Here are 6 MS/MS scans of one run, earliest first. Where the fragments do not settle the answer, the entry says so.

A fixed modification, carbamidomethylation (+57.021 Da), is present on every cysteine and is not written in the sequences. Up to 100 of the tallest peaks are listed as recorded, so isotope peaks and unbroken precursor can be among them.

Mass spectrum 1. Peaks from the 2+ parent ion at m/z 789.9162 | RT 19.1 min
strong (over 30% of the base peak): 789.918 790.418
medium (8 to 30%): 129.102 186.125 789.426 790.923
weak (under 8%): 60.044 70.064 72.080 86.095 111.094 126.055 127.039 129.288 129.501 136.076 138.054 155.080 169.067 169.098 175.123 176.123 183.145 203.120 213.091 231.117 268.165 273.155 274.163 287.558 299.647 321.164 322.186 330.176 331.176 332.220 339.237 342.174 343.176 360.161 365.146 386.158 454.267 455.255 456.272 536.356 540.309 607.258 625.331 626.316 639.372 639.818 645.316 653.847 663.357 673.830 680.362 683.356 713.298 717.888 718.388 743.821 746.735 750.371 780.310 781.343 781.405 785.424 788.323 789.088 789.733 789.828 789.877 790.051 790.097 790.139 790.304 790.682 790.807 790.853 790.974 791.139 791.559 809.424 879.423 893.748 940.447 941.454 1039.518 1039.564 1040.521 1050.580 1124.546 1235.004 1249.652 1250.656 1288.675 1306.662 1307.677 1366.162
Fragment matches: y5 (680.36), y6 +E (809.42), y7 +M (940.45), y8 +V (1039.52), y10 +PI (1249.65), y10++ (625.33), y11 +G (1306.66), y11++ (653.85), y12++ +K (717.89), b3 +SGK (273.16), b4 +G (330.18), b6 +PI (540.31), b7 +V (639.37), y5-NH3 (663.36), y11-H2O (1288.68), y11-NH3++ (645.32), a1 (60.04), prec-NH3++ (781.41), prec++ (789.92), internal GPI (268.17), Imm-P (70.06), Imm-V (72.08), Imm-L/I (86.10), Imm-Y (136.08), b4 isotope (331.18), y12++ isotope (718.39), y7 isotope (941.45), y8 isotope (1040.52), y10 isotope (1250.66), y11 isotope (1307.68)
Matches: {"SGKGPIVMELQTYR": "99%"}
Mods: none
Bonds covered: 7 of 13
From protein: Pyruvate dehydrogenase E1 component subunit alpha (PDHA2, A0A5F5PZG6)
Neutral mass: 1577.818 Da
Residues whose order the peaks leave open: S1-G2, P5-I6, L10-R14

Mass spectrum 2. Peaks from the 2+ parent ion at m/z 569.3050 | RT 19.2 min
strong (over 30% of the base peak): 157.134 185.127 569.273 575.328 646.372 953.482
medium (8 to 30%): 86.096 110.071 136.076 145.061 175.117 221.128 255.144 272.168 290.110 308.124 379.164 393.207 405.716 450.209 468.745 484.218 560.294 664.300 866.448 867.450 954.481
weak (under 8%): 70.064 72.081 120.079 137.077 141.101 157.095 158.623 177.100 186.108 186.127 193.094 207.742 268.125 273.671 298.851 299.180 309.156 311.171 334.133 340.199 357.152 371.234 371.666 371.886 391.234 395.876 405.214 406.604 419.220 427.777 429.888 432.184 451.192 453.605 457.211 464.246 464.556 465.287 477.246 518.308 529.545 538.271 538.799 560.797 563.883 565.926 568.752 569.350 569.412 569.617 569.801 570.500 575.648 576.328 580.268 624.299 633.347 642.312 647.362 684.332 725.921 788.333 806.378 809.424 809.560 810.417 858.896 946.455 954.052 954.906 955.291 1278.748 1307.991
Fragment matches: y1 +R (175.12), y2 +P (272.17), y3 +V (371.23), y4 +F (518.31), y5 +G (575.33), y6 +A (646.37), y7 +Y (809.42), y7++ (405.21), y9 +SG (953.48), y9++ (477.25), b2 +AI (185.13), b9 (866.45), y2-NH3 (255.14), b4-H2O (311.17), a2 (157.13), prec-H2O++ (560.29), internal SG (145.06), internal SGY-H2O (290.11), internal SGY (308.12), Imm-P (70.06), Imm-V (72.08), Imm-L/I (86.10), Imm-F (120.08), Imm-Y (136.08), Imm-Y isotope (137.08), prec-H2O++ isotope (560.80), y5 isotope (576.33), b9 isotope (867.45), y9 isotope (954.48)
Matches: {"AISGYAGFVPR": "99%"}
Mods: none
Bonds covered: 8 of 10
From protein: Ciliary microtubule inner protein 2A (CIMIP2A, F6ZE89)
Neutral mass: 1136.595 Da
Residues whose order the peaks leave open: A1-I2, S3-G4

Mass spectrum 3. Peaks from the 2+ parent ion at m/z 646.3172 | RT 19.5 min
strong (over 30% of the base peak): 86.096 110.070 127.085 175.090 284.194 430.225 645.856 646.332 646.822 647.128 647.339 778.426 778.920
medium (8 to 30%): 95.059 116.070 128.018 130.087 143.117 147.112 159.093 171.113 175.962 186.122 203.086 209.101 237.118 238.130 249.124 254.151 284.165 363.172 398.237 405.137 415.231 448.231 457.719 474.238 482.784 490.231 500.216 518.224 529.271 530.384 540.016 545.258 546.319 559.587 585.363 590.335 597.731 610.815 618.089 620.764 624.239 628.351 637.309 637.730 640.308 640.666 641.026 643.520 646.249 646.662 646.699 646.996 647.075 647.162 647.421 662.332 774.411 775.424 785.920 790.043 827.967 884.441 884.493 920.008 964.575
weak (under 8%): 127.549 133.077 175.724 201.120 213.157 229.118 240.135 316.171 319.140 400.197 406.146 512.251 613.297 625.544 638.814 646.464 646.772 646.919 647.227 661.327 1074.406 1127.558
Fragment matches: y1 +K (147.11), y2 +H (284.17), y5 +DVY (661.33), y6 +I (774.41), y10++ (610.82), b2 +AM (203.09), b4 +DS (405.14), b5 +L (518.22), y1-NH3 (130.09), y4-NH3 (529.27), b5-H2O (500.22), b6-H2O (613.30), a2 (175.09), a5 (490.23), prec-H2O++ (637.31), internal VYH (400.20), Imm-L/I (86.10), Imm-H (110.07)
Matches: {"AMDSLIDVYHK": "99%"}
Mods: none
Bonds covered: 7 of 10
Neutral mass: 1290.620 Da
Residues whose order the peaks leave open: D3-S4, D7-Y9

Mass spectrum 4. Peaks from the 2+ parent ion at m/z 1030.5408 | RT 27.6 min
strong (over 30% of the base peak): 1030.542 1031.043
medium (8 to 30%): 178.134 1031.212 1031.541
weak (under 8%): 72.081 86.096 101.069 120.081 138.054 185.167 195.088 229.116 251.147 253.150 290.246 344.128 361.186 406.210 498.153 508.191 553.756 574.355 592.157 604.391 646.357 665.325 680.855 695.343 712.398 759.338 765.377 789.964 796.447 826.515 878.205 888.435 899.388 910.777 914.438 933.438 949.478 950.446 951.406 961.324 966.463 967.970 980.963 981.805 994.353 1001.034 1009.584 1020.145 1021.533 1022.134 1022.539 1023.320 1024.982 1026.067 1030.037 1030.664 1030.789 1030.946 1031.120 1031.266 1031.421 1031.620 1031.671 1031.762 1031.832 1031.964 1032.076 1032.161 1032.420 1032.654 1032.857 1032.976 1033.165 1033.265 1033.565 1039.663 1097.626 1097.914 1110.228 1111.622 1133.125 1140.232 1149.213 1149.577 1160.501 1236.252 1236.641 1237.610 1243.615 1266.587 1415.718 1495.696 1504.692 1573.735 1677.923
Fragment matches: y8 (949.48), b3 +VNF (361.19), b10 (1111.62), y12-NH3 (1415.72), prec-H2O++ (1021.53), prec++ (1030.54), Imm-V (72.08), Imm-L/I (86.10), Imm-F (120.08)
Matches: {"VNFIPGLRVDGMDVLCVR": "60%"}
Neutral mass: 2059.067 Da

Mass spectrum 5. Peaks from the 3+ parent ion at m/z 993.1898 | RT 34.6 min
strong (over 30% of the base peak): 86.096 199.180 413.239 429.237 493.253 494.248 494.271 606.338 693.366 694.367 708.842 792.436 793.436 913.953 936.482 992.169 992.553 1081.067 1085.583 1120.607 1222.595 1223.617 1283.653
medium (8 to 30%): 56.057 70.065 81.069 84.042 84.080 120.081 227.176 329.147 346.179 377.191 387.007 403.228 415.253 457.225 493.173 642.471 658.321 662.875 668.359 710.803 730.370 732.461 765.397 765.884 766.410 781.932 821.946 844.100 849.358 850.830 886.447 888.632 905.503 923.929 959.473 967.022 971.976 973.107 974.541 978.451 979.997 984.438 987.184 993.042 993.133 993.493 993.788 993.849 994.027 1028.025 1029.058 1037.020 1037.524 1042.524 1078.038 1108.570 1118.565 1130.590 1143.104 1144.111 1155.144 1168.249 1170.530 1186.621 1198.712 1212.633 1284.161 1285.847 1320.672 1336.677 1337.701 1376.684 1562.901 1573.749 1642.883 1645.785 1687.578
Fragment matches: y3 +GNR (346.18), y4 +F (493.25), y5 +L (606.34), y6 +S (693.37), y7 +V (792.44), y8 +L (905.50), y11 +DDS (1222.60), b2 +LL (227.18), b4 +AD (413.24), b7 +PTG (668.36), b14++ (708.84), b15++ +L (765.40), b16 +L (1642.88), b16++ (821.95), b20++ (1037.02), b22++ +LV (1143.10), b23++ +S (1186.62), y9-H2O (974.54), y19-H2O++ (1037.52), b13-H2O (1283.65), b20-H2O++ (1028.03), b26-NH3++ (1336.68), a2 (199.18), prec-H2O+++ (987.18), internal LLDD (457.23), Imm-P (70.07), Imm-K-NH3 (84.08), Imm-L/I (86.10), Imm-F (120.08), y6 isotope (694.37), y7 isotope (793.44)
Matches: {"LLADPTGAFGKETDLLLDDSLVSLFGNR": "90%"}
Mods: none
Bonds covered: 13 of 27
From protein: Peroxiredoxin-5 (A0A9L0TGT9)
Neutral mass: 2976.548 Da
Residues whose order the peaks leave open: A3-D4, P5-G7, A8-D14, D18-S20, G26-R28

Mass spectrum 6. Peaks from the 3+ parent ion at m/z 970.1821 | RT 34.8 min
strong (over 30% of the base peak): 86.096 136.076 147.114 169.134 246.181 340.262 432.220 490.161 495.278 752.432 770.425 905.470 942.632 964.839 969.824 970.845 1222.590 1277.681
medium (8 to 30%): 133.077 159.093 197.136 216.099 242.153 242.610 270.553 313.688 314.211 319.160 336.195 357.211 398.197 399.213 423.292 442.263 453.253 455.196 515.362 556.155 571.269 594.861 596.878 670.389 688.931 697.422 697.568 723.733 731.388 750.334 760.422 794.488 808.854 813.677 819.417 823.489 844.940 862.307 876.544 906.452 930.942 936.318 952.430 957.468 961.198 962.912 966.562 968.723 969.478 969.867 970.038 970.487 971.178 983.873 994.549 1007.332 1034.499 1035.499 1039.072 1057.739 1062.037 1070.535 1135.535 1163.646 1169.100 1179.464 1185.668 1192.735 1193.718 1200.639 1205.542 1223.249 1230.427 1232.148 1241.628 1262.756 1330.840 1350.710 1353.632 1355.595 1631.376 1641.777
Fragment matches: y1 +K (147.11), y2 +V (246.18), y6 (731.39), y8 +SS (905.47), y9 +E (1034.50), y10 +T (1135.54), y11 +S (1222.59), y12 +M (1353.63), b3 +AVA (242.15), b5 +VT (442.26), b10 (966.56), b12 +LL (1192.74), y3-NH3 (357.21), y11-NH3 (1205.54), y13-NH3++ (750.33), y16-H2O++ (906.45), b8-H2O (752.43), b13-NH3 (1262.76), Imm-L/I (86.10), Imm-Y (136.08), y9 isotope (1035.50)
Matches: {"AVAVTNTLPVLLSLYMSTESSEDLQVK": "99%"}
Mods: none
Bonds covered: 12 of 26
From protein: Sperm-associated antigen 6 (SPAG6, F6SVJ0)
Neutral mass: 2907.524 Da
Residues whose order the peaks leave open: A1-A3, V4-T5, N6-V10, S13-Y15, E22-Q25

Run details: This sample is of Equus caballus origin. The proteins were cleaved with trypsin. MS/MS fragmentation: CID.